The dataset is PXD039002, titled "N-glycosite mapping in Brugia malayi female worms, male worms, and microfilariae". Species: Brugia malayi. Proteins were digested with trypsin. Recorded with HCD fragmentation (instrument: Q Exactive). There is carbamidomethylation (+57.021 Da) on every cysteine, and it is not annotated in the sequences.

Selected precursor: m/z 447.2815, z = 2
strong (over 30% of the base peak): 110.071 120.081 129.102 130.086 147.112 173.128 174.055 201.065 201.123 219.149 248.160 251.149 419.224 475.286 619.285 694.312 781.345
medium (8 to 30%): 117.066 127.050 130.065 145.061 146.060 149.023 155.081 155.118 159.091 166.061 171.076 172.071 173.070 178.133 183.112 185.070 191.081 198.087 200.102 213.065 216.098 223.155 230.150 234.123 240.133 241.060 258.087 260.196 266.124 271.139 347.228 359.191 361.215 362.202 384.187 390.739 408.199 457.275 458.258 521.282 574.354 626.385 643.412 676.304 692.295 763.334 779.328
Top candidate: IHQAALLK, probability 99%
Molecular formula: C41H72N12O10; Monoisotopic mass: 892.5494 Da; Matched intensity: 27%; Cleavages seen: 5 of 7; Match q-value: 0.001; Neutral mass: 892.548 Da; Residues the ladder does not order: Q3-A5
Labelled peaks: imm(H) 110.071; y1-18 129.102; y1-17 130.086; y1 147.112; a2 223.155; b2 251.149; y2 260.196; int(QAA) 271.139; y7^2+ 390.739; int(HQAA) 408.199; b5 521.282; y6-17 626.385; y6 643.412